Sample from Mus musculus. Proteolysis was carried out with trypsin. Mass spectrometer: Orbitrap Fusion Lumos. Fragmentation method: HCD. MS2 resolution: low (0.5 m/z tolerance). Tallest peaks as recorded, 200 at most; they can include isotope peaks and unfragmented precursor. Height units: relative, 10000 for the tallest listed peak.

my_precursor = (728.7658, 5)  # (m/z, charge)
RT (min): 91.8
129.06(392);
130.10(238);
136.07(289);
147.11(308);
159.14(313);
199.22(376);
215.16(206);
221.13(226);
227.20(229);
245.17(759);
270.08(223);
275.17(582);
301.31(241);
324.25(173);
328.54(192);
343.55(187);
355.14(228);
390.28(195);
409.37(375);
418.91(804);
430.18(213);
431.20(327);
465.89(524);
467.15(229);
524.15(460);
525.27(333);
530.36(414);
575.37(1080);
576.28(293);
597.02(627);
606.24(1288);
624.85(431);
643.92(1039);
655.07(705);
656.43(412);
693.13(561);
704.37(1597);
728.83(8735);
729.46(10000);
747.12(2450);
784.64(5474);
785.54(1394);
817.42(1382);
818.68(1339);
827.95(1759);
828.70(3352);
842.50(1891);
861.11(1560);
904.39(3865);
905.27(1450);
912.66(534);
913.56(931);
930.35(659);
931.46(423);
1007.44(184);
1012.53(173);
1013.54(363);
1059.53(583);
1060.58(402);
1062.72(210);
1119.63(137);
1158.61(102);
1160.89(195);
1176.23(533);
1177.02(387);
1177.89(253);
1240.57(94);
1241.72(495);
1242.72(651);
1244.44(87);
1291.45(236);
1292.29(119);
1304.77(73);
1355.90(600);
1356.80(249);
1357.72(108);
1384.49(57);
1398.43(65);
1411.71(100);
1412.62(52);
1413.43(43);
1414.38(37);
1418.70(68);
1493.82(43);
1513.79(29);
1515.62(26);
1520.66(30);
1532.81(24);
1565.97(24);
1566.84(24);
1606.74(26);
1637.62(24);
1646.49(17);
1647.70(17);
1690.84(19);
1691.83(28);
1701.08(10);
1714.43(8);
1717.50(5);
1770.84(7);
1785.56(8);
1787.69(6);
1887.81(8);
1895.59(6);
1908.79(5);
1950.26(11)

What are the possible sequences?
RRPVVVEPISDEDWHLFCGDMVEILEGKDAGK - secure, 99%

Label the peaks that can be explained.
{"784.64": "b20 3+", "904.39": "b23 3+", "747.12": "b13 2+", "827.95": "b21 3+", "704.37": "y7", "861.11": "b22 3+", "817.42": "y8", "818.68": "b7-H2O", "575.37": "y6", "643.92": "b16 3+", "418.91": "b7 2+", "655.07": "y18 3+", "930.35": "y9", "1355.90": "b23 2+", "1059.53": "y10", "275.17": "y3", "693.13": "b17 3+", "1176.23": "b20 2+", "465.89": "y9 2+", "1241.72": "b21 2+", "524.15": "b9 2+", "624.85": "b11 2+", "931.46": "y9 M+1", "530.36": "y10 2+", "1060.58": "y10 M+1", "409.37": "y8 2+", "159.14": "Imm-W", "147.11": "y1", "576.28": "y6 M+1", "1291.45": "b22 2+", "390.28": "y4"}

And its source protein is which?
Large ribosomal subunit protein uL24m (Mrpl24, Q9CQ06), residues 41 to 72.

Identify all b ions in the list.
b7, b9, b11, b13, b16, b17, b20, b21, b22 and b23.

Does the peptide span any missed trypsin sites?
Missed sites: 2, after R1 and K28.

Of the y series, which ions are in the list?
y1, y3, y4, y6, y7, y8, y9, y10 and y18.